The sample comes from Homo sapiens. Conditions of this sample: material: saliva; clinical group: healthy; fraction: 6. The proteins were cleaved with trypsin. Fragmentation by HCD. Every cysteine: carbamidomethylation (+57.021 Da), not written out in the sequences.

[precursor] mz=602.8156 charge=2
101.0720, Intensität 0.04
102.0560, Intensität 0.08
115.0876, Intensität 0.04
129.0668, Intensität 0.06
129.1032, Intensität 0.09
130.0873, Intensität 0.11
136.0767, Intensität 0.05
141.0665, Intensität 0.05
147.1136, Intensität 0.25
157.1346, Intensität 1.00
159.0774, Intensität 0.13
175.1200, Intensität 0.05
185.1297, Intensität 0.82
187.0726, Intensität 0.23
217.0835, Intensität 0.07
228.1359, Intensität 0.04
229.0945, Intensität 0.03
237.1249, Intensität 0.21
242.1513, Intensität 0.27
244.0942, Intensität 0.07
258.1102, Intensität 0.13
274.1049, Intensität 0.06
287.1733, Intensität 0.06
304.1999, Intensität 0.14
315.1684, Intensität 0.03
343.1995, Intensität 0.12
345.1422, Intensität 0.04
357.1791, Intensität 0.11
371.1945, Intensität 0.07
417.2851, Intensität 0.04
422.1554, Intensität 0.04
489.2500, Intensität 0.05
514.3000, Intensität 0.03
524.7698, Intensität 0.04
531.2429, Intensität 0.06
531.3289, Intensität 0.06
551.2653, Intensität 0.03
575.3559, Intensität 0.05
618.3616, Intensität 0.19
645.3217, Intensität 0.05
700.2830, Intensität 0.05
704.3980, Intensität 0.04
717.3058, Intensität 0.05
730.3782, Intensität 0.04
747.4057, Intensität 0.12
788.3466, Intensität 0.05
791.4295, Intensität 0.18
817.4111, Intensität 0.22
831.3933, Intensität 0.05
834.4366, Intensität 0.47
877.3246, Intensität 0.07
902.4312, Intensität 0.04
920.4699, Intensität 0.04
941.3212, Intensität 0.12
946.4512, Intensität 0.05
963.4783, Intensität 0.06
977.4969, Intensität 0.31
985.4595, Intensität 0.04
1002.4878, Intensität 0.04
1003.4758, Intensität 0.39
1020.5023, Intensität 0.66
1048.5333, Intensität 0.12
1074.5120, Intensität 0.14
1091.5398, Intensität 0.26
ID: LAGESESNLR[Deamidated]K
Confidence: probable, 95%
Intensity explained: 77%
Bonds covered: 10 of 10
Measured neutral mass: 1203.617 Da
Marked peaks: AG-28 internal = 101.0720, immonium E = 102.0560, AG internal = 129.0668, y1-18 = 129.1032, y1-17 = 130.0873, y1 = 147.1136, a2 = 157.1346, GE-28 internal = 159.0774, b2 = 185.1297, GE internal = 187.0726, ES internal = 217.0835, NL internal = 228.1359, b3 = 242.1513, AGE internal = 258.1102, GES internal = 274.1049, y2-17 = 287.1733, y2 = 304.1999, SNL internal = 315.1684, a4 = 343.1995, AGES internal = 345.1422, b4 = 371.1945, y3 = 417.2851, y4-17 = 514.3000, y4 = 531.3289, y5 = 618.3616, y6-17 = 730.3782, y6 = 747.4057, b8 = 788.3466, y7-17 = 817.4111, y7 = 834.4366, y8-17 = 946.4512, y8 = 963.4783, y9-18 = 1002.4878, y9-17 = 1003.4758, y9 = 1020.5023, y10-17 = 1074.5120, y10 = 1091.5398